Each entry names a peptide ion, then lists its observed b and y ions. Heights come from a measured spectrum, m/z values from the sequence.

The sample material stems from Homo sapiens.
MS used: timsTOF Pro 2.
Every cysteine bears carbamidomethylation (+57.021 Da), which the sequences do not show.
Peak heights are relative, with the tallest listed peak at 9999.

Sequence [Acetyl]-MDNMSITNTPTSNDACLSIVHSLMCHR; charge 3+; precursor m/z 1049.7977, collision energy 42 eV
1307.6122 <7148> = y23(2+); 1264.0962 <5532> = y22(2+); 1239.6085 <1229> = y10; 1207.5541 <4523> = y21(2+); 1157.0303 <4636> = y20(2+); 1100.0088 <5810> = y19(2+); 1050.4231 <6201> = b9; 1049.4850 <9159> = y18(2+); 950.4348 <6591> = y16(2+); 940.4240 <503> = y7
835.3325 <5307> = b7; 803.3651 <3686> = y6; 756.8652 <4804> = y12(2+); 734.2848 <6313> = b6; 716.3331 <9999> = y5; 621.2007 <5419> = b5; 534.1687 <2066> = b4; 403.1282 <7485> = b3

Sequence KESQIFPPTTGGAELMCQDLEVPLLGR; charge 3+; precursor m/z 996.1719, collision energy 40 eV
988.4662 <3750> = b18(2+); 979.9874 <1666> = y18(2+); 783.4723 <5414> = y7; 778.9014 <7221> = b15(2+); 733.3879 <8261> = b6; 722.3594 <1389> = b14(2+); 654.4297 <6596> = y6; 570.3246 <6318> = y10(2+); 555.3613 <9999> = y5

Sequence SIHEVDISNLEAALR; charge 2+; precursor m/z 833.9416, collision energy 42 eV
1329.7009 <1647> = y12; 1200.6583 <2810> = y11; 1101.5898 <763> = y10; 995.4792 <2529> = b9; 986.5629 <2690> = y9; 881.4363 <4416> = b8; 873.4789 <3174> = y8; 794.4043 <4377> = b7; 786.4468 <2932> = y7; 681.3203 <3174> = b6
672.4039 <5219> = y6; 566.2933 <9560> = b5; 467.2249 <9999> = b4; 430.2773 <4538> = y4; 359.2401 <3093> = y3; 338.1823 <6547> = b3; 288.2030 <5781> = y2

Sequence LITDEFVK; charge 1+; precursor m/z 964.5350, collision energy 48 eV
818.4294 <4609> = b7; 738.3668 <7826> = y6; 719.3610 <9999> = b6; 637.3192 <8608> = y5; 572.2926 <7392> = b5; 522.2922 <7045> = y4; 393.2496 <6000> = y3

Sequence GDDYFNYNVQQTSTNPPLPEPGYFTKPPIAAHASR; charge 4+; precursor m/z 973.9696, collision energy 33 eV
1591.3069 <423> = y29(2+); 1445.5968 <4226> = b12; 1344.5491 <3662> = b11; 1216.4906 <3381> = b10; 1181.1211 <3005> = y22(2+); 1130.5973 <2207> = y21(2+); 1088.4320 <2253> = b9; 1073.5758 <8778> = y20(2+); 1025.0494 <9999> = y19(2+); 989.3635 <6244> = b8
976.5231 <1503> = y18(2+); 919.9810 <6762> = y17(2+); 875.3206 <2159> = b7; 822.4581 <2722> = y8; 598.2144 <4084> = b5